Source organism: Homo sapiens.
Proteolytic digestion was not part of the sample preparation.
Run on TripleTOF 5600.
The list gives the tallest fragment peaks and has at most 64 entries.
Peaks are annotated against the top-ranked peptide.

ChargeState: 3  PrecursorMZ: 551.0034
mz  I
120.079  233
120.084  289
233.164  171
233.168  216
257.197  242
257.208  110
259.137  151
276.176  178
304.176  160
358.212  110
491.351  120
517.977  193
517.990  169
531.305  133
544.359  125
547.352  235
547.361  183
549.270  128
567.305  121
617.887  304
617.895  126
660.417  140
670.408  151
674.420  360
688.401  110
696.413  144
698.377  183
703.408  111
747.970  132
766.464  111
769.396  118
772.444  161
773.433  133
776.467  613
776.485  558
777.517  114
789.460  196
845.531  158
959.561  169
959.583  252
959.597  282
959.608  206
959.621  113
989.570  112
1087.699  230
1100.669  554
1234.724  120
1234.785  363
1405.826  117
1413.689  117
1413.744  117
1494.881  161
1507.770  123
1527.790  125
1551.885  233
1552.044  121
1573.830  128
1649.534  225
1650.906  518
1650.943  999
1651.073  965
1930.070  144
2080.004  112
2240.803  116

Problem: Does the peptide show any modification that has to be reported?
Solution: None to report.

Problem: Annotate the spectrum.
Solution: 120.079 imm. F, 276.176 a3, 517.977 y14³⁺, 547.352 y5, 617.887 y11²⁺, 660.417 y6, 674.420 y12²⁺, 703.408 b13²⁺, 747.970 y13²⁺, 776.467 y14²⁺, 845.531 y8, 959.583 y9, 1087.699 y10, 1405.826 b13, 1494.881 y13

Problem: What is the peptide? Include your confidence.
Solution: VGFIFKNGKITSIVK
Est. probability: 99%